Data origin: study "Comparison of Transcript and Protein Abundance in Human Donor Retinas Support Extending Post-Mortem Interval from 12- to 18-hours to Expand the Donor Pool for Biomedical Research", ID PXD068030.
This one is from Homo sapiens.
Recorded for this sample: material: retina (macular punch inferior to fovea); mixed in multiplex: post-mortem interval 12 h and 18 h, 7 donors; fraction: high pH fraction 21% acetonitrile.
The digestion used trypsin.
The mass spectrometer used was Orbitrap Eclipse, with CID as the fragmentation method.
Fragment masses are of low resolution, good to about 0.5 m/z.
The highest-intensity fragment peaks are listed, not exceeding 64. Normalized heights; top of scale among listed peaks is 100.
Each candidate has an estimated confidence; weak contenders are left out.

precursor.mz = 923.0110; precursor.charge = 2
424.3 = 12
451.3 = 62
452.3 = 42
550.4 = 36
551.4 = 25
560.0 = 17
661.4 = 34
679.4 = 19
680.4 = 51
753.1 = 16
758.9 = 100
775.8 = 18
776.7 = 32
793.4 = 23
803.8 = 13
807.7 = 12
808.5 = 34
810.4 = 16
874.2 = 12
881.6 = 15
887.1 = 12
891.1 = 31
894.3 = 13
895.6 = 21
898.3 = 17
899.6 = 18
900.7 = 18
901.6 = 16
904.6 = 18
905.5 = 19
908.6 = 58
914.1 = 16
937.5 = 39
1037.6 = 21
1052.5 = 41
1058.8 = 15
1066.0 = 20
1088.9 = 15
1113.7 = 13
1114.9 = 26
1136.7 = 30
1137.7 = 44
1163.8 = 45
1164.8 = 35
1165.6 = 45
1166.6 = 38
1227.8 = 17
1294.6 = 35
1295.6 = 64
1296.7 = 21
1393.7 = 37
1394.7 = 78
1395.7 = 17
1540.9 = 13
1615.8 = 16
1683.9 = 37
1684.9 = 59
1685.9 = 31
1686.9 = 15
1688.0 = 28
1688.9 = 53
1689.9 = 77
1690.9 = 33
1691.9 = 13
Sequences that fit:
1) [+304.2071]-FVELDEEEVK[+304.2071] - 99%
Mods: a TMTpro tag on the N-terminus and a TMTpro tag on K10
Elemental formula: C71[13C]14H135N13[15N]4O27
Share of listed intensity explained: 38%
Bond coverage: 9 of 9
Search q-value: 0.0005
From protein: Bcl-2-like protein 13 (BCL2L13, Q9BXK5)
Location: 377-386
Observed mass: 1844.007 Da
Matched peaks:
424.3,a1
451.3,y1
550.4,y2
551.4,b2
679.4,y3
680.4,b3
793.4,b4
808.5,y4
908.6,b5
914.1,prec-18(2+)
937.5,y5
1037.6,b6
1052.5,y6
1165.6,y7
1294.6,y8
1295.6,b8
1296.7,b8 iso1
1393.7,y9
1394.7,b9
1395.7,b9 iso1